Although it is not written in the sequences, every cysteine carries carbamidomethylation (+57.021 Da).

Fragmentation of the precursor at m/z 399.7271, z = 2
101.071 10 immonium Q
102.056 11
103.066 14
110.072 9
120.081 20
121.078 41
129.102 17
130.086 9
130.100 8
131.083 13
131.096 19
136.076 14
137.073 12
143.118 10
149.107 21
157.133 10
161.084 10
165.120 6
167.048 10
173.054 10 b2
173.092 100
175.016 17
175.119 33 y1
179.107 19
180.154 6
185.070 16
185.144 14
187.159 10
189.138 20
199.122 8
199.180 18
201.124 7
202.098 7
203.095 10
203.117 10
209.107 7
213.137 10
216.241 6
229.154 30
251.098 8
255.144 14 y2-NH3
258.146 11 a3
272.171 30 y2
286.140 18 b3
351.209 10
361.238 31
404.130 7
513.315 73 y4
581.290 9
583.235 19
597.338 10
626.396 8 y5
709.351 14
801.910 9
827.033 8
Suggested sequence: DGLIQPR
Conf.: high, 85%
PTMs: none; Calculated mass: 797.4396 Da; Error: +0.1 ppm; Intensity explained: 23%; Backbone bonds with an ion: 4 of 6; Protein: PLAC8 family protein (LOC112283182, A9RTT5); Order not shown by the fragments: D1-G2, I4-Q5

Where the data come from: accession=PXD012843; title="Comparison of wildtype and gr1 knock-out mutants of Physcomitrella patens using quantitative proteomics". This sample is of Physcomitrium patens origin. Conditions of this sample: material: protonema; treatment: low light; mixed genotypes: wild type background (plastid roGFP2 sensor line) and gr1 knockout. enzyme=trypsin. The instrument in this experiment was Q Exactive; ions were fragmented by HCD.